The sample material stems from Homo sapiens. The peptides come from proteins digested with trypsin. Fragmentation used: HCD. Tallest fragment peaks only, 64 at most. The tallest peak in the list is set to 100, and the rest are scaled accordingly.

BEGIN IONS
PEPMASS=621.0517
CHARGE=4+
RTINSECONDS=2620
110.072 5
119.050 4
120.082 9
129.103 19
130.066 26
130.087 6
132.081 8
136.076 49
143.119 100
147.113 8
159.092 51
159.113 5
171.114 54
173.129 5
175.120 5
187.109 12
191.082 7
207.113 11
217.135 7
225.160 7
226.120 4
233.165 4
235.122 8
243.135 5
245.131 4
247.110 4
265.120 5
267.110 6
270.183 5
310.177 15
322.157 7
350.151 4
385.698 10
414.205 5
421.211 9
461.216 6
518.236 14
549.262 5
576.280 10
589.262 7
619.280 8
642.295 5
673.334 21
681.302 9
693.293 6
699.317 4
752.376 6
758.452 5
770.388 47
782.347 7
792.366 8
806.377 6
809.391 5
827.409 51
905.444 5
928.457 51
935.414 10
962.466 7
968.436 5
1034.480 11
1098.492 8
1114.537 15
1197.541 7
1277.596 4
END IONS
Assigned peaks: 143.119 is a2, 171.114 is b2, 159.092 is imm. W, 928.457 is y8, 827.409 is y7, 136.076 is imm. Y, 770.388 is y6, 673.334 is y5, 129.103 is y1-H2O, 1114.537 is y9, 310.177 is y2, 187.109 is internal VS, 576.280 is y4, 385.698 is y6++, 421.211 is y3-H2O, 147.113 is y1, 235.122 is internal PH, 322.157 is internal YW-CO, 962.466 is b10, 130.087 is y1-NH3, 752.376 is y6-H2O, 267.110 is internal HE, 461.216 is internal PPHE, 159.113 is internal VS-CO, 809.391 is y7-H2O, 110.072 is imm. H, 243.135 is internal IE, 414.205 is y7++, 549.262 is y9-NH3++, 270.183 is b3, 1277.596 is y10, 245.131 is internal MI, 350.151 is internal YW
Leading candidate: AVVSSDKSGMIEYWTGPPHEYK
P(correct): 0.99
PTMs: none | Elemental formula: C112H165N27O35S | Intensity explained: 73% | Protein match: Peptidylprolyl isomerase domain and WD repeat-containing protein 1 (PPWD1, Q96BP3) | Protein positions: 237-258 | Measured neutral mass: 2480.178 Da